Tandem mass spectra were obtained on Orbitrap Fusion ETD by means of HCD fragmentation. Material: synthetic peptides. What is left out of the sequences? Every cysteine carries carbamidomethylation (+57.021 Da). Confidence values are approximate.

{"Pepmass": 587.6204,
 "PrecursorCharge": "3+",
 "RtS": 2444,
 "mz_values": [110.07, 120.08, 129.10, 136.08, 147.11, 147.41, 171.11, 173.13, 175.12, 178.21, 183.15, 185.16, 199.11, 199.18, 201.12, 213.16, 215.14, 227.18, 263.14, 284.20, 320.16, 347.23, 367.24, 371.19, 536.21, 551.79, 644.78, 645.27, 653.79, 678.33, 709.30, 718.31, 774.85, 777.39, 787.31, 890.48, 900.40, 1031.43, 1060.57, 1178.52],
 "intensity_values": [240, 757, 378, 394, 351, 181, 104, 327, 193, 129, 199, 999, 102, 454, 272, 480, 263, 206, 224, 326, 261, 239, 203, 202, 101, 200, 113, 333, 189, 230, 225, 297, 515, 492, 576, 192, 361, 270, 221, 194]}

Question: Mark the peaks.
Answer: {"147.11": "y1", "536.21": "y4", "787.31": "y7", "900.40": "y8", "1031.43": "y9", "1178.52": "y10", "653.79": "y11²⁺", "718.31": "y12²⁺", "774.85": "y13²⁺", "213.16": "b2", "129.10": "y1-H2O", "644.78": "y11-H2O²⁺", "645.27": "y11-NH3²⁺", "709.30": "y12-H2O²⁺", "185.16": "a2", "171.11": "int IG", "371.19": "int LEQ", "110.07": "imm H", "120.08": "imm F"}

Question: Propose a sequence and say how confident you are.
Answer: LVLEQFMIGGHCNDK
How sure: 0.99

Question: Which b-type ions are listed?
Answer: b2.

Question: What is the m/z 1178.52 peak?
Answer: The ion y10 gives the peak at m/z 1178.52; it corresponds to the last 10 residues (FMIGGHCNDK), charge 1+.

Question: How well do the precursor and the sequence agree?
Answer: From the calculated m/z, 587.6201, an error of +0.5 ppm follows.